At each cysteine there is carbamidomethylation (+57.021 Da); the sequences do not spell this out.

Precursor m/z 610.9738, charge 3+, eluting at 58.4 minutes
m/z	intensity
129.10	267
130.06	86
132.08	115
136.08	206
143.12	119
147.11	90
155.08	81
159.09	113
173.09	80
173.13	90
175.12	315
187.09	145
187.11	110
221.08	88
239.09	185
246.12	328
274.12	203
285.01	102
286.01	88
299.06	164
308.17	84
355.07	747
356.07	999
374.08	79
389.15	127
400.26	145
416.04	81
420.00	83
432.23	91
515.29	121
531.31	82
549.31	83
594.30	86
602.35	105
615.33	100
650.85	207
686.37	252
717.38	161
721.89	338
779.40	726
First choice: SWDAAAAELRENLATGR
Confidence: strong
Mods: none
Elemental formula: C77H123N25O27
Calculated mass: 1829.9020 Da
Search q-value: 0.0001
Measured neutral mass: 1829.900 Da
Stretches of unproven order: S1-W2, A7-E8, L9-G16
Peak identities: 779.40 (y15^2+), 721.89 (y14^2+), 246.12 (a2), 175.12 (y1), 686.37 (y13^2+), 650.85 (y12^2+), 274.12 (b2), 389.15 (b3), 515.29 (y9^2+), 159.09 (W immonium), 615.33 (y11^2+)

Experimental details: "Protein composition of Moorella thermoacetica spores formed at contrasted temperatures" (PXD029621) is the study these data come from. The sample comes from Moorella thermoacetica ATCC 39073. Recorded for this sample: strain: ATCC 39073; material: spores; treatment: sporulation at 55 °C; medium: meat liver agar; extract: total spore protein extract. Proteolysis: trypsin. Spectra from Exactive Plus, fragmentation method HCD.